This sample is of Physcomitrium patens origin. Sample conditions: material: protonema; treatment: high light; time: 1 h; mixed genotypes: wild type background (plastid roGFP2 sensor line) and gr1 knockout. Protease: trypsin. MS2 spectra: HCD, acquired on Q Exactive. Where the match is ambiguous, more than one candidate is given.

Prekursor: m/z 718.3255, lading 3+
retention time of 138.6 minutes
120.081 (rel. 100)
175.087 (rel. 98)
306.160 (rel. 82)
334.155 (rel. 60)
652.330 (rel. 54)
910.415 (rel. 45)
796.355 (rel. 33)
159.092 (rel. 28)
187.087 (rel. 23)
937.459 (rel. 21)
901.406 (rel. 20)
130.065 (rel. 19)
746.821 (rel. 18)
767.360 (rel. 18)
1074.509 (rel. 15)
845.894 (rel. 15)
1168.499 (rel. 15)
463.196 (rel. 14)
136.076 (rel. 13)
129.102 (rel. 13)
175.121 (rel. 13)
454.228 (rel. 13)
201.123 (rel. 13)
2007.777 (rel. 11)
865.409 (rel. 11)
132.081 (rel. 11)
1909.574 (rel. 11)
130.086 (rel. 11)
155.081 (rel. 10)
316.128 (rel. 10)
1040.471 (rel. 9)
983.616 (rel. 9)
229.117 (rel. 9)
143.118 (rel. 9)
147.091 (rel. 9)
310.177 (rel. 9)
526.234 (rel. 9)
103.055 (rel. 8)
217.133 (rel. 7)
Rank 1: FWEVVC[+57.0215]EEHGIDPTGSYK
Conf.: 0.99
Mods: carbamidomethylation on C6; Elemental formula: C97H137N23O31S; Theoretical neutral mass: 2151.9572 Da; Precursor mass error: -1.2 ppm; Explained intensity: 68%; Bonds covered: 10 of 17; From protein: Tubulin beta chain (Tub4, A9SJR1); Protein positions: 20-37; Protein's organism: Physcomitrium patens
Peaks accounted for: 310.177 [y2], 454.228 [y4], 652.330 [y6], 767.360 [y7], 937.459 [y9], 1074.509 [y10], 746.821 [y13++], 796.355 [y14++], 845.894 [y15++], 910.415 [y16++], 334.155 [b2], 463.196 [b3], 129.102 [y1-H2O], 130.086 [y1-NH3], 901.406 [y16-H2O++], 306.160 [a2], 201.123 [int. EV-CO], 229.117 [int. EV], 316.128 [int. WE], 120.081 [F immonium], 136.076 [Y immonium], 159.092 [W immonium]